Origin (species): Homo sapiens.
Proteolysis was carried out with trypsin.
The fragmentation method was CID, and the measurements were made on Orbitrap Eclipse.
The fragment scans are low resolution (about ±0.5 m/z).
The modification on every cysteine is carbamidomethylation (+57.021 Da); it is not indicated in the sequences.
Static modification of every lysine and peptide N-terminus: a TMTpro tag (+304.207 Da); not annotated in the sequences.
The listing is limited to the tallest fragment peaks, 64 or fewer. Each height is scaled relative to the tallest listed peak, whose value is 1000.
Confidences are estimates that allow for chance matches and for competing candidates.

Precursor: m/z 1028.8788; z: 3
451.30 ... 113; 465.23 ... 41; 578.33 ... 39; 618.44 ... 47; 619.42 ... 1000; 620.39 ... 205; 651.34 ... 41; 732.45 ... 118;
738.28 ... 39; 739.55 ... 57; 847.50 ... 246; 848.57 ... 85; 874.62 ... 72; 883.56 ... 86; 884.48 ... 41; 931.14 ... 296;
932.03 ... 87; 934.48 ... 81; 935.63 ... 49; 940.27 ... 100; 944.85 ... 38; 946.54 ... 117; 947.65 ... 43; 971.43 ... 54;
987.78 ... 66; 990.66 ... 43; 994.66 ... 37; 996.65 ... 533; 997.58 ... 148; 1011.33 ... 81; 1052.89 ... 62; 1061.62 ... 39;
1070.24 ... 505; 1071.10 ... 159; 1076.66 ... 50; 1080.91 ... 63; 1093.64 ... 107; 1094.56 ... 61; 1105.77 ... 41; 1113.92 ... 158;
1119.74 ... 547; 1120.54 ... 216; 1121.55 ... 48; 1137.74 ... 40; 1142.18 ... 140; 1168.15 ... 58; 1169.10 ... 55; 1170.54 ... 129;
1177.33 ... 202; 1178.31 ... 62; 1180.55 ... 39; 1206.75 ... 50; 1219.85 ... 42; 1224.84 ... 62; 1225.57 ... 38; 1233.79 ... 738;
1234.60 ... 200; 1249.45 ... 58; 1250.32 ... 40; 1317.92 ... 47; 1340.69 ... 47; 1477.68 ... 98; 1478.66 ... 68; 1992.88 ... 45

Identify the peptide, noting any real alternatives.
CGESPVWEEVSNSLLFVDIPAK
Conf.: firm, 99%
Competing matches: nothing close

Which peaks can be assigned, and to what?
y1 = 451.30 | b1 = 465.23 | y3 = 619.42 | y3 iso1 = 620.39 | b3 = 651.34 | y4 = 732.45 | b4 = 738.28 | y5 = 847.50 | y5 iso1 = 848.57 | b13-H2O++ = 874.62 | b13++ = 883.56 | b14-H2O++ = 931.14 | b6 = 934.48 | b6 iso1 = 935.63 | b14++ = 940.27 | y6 = 946.54 | y6 iso1 = 947.65 | b15++ = 996.65 | b16++ = 1070.24 | y7 = 1093.64 | y7 iso1 = 1094.56 | b17++ = 1119.74 | b18-H2O++ = 1168.15 | b18++ = 1177.33 | y8 = 1206.75 | b19++ = 1233.79 | b8 = 1249.45 | b8 iso1 = 1250.32 | b21++ = 1317.92 | b10 = 1477.68 | b10 iso1 = 1478.66